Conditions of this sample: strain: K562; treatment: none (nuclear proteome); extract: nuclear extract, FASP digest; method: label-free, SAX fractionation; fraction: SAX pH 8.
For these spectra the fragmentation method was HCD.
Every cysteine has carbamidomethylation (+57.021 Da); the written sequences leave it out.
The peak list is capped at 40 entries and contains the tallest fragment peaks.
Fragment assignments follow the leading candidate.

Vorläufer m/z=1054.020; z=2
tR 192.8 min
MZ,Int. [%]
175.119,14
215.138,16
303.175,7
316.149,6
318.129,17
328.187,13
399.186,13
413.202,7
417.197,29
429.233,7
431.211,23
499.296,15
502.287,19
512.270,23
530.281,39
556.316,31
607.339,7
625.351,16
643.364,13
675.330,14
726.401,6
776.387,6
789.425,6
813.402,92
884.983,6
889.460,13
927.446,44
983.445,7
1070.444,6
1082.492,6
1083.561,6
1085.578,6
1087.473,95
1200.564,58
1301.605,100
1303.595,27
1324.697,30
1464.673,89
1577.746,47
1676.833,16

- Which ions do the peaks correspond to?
  175.12 y1 | 303.18 y2 | 499.30 y4 | 556.32 y5 | 813.40 y7 | 927.45 y8 | 1087.47 y9 | 1200.56 y10 | 1301.61 y11 | 1464.67 y12 | 1577.75 y13 | 1676.83 y14 | 215.14 b2 | 431.21 b4 | 530.28 b5 | 643.36 b6 | 1070.44 y9-NH3 | 413.20 b4-H2O | 512.27 b5-H2O | 625.35 b6-H2O | 889.46 b8-H2O | 502.29 a5 | 316.15 int TDV | 318.13 int TTD | 328.19 int DVL | 417.20 int TTDV | 429.23 int TDVL

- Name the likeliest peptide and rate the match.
  ITTDVLYTICNPCGPVQR - confident

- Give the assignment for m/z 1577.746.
  Peak m/z 1577.746 -> y13: the last 13 residues (LYTICNPCGPVQR), charge 1+.